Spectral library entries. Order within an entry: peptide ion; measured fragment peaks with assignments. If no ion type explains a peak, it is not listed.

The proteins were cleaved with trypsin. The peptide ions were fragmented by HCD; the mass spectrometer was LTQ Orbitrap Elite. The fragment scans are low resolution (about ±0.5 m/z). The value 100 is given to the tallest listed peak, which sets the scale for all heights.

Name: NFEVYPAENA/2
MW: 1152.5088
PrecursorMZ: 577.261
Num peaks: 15
120.07 44 immonium F
136.08 31 immonium Y
187.14 47 y2-NH3
204.11 74 y2
234.17 78 a2
262.15 97 b2
316.20 39 y3-NH3
391.17 100 b3
392.10 27 b3 M+1
484.18 44 y5-NH3
490.29 86 b4
501.24 90 y5
653.28 66 b5
654.34 30 b5 M+1
664.40 37 y6
Chance of being right: 0.99